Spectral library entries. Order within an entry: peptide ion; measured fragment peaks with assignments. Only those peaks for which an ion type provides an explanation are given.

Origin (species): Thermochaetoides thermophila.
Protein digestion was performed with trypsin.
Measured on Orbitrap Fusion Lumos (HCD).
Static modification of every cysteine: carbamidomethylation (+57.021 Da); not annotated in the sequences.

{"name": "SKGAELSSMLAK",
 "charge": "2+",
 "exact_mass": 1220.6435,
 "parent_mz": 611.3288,
 "MZ": [198.124, 199.108, 216.134, 218.150, 255.145, 273.156, 331.234, 344.193, 462.274, 473.236, 549.307, 567.813, 586.320, 602.325, 636.339, 749.422, 760.387, 878.464, 891.423, 949.501, 988.512, 1004.507, 1006.523, 1075.545],
 "RelativeIntensity": [7, 4, 27, 12, 3, 3, 6, 3, 5, 3, 5, 13, 3, 3, 14, 15, 3, 18, 8, 12, 3, 6, 100, 4],
 "assignment": ["b2-H2O", "b2-NH3", "b2", "y2", "b3-H2O", "b3", "y3", "b4", "y4", "b5", "y5", "y11++", "b6", "prec-H2O++", "y6", "y7", "b8", "y8", "b9", "y9", "y10-H2O", "b10", "y10", "b11"]}
Est. probability: 99%

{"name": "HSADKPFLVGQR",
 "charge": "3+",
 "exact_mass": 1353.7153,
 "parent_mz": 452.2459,
 "MZ": [197.103, 217.134, 225.098, 244.129, 245.129, 261.127, 296.136, 309.654, 318.659, 343.173, 358.213, 360.199, 392.193, 393.152, 408.740, 411.163, 442.241, 446.242, 448.735, 459.267, 472.788, 521.247, 539.257, 572.352, 609.336, 719.420, 816.472],
 "RelativeIntensity": [6, 24, 40, 15, 21, 6, 7, 5, 11, 8, 9, 56, 10, 8, 14, 28, 6, 19, 7, 100, 6, 11, 22, 87, 19, 59, 91],
 "assignment": ["a2", "internal PF-CO", "b2", "internal DK", "internal PF", "b5-H2O++", "b3", "b6-H2O++", "b6++", "y3-NH3", "internal PFL", "y3", "b7++", "b4-H2O", "y7++", "b4", "y4-NH3", "prec-H2O+++", "b8++", "y4", "y8++", "b5-H2O", "b5", "y5", "y11++", "y6", "y7"]}
Est. probability: 99%

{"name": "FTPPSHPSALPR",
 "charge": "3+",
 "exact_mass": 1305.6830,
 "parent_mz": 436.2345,
 "MZ": [195.113, 221.128, 225.098, 235.118, 249.123, 255.145, 272.171, 282.144, 304.140, 320.692, 322.151, 353.529, 380.216, 389.222, 419.204, 432.739, 456.293, 472.258, 481.264, 529.790, 543.325, 640.377, 777.437, 864.469, 961.520],
 "RelativeIntensity": [3, 53, 8, 3, 17, 10, 7, 5, 10, 25, 10, 16, 8, 15, 21, 5, 11, 6, 49, 77, 23, 100, 7, 17, 21],
 "assignment": ["internal PP", "a2", "internal SH", "internal HP", "b2", "y2-NH3", "y2", "internal PPS", "internal PSH-H2O", "y6++", "internal PSH", "y10+++", "y7-H2O++", "y7++", "internal PPSH", "y8++", "y4", "y9-H2O++", "y9++", "y10++", "y5", "y6", "y7", "y8", "y9"]}
Est. probability: 99%

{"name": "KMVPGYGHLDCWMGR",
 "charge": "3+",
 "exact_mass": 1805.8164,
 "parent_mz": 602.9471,
 "MZ": [201.123, 229.118, 232.140, 243.116, 260.142, 318.145, 341.200, 342.184, 359.211, 363.181, 512.225, 537.733, 549.260, 566.244, 625.309, 647.775, 676.287, 709.291, 715.807, 724.813, 733.370, 774.348, 824.317, 937.401, 1074.459, 1131.480, 1351.567, 1448.619],
 "RelativeIntensity": [4, 3, 3, 7, 4, 4, 7, 4, 12, 4, 7, 5, 4, 5, 4, 5, 12, 18, 7, 100, 4, 13, 29, 25, 6, 12, 6, 5],
 "assignment": ["internal LD-CO", "internal LD", "y2", "b2-NH3", "b2", "internal PGY", "b3-H2O", "b3-NH3", "b3", "y3", "internal PGYGH", "y8++", "y4", "y9++", "internal PGYGHL", "y10++", "y11++", "y5", "y12-H2O++", "y12++", "b7", "y13++", "y6", "y7", "y8", "y9", "y11", "y12"]}
Est. probability: 99%

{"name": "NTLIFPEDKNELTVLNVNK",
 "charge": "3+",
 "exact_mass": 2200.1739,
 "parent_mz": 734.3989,
 "MZ": [188.103, 198.087, 201.123, 215.139, 216.097, 261.156, 301.187, 311.171, 329.182, 442.268, 474.266, 587.351, 686.419, 787.466, 806.929, 807.432, 880.465, 880.967, 1143.633],
 "RelativeIntensity": [31, 29, 57, 26, 93, 47, 30, 54, 56, 26, 42, 52, 21, 42, 85, 100, 53, 70, 21],
 "assignment": ["a2", "b2-H2O", "internal TV", "internal TL", "b2", "y2", "a3", "b3-H2O", "b3", "b4", "y4", "y5", "y6", "y7", "y14++", "y14++ iso1", "y15++", "y15++ iso1", "y10"]}
Est. probability: 99%

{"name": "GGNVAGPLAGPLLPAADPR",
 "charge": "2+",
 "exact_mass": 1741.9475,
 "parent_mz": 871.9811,
 "MZ": [229.093, 255.145, 268.165, 272.172, 300.167, 328.162, 339.202, 371.205, 382.172, 399.199, 428.225, 439.193, 456.220, 626.326, 644.374, 649.330, 720.366, 737.394, 739.408, 949.546, 1006.567, 1077.604, 1117.636, 1190.687, 1287.741, 1344.762, 1415.799],
 "RelativeIntensity": [10, 2, 3, 100, 9, 4, 4, 2, 5, 4, 2, 4, 4, 18, 2, 4, 3, 5, 3, 17, 40, 17, 3, 3, 17, 18, 13],
 "assignment": ["b3", "y2-NH3", "internal GPL", "y2", "a4", "b4", "internal AGPL", "a5", "b5-NH3", "b5", "a6", "b6-NH3", "b6", "y6", "y13++", "b8-NH3", "b9-NH3", "b9", "y7", "y9", "y10", "y11", "b13", "y12", "y13", "y14", "y15"]}
Est. probability: 99%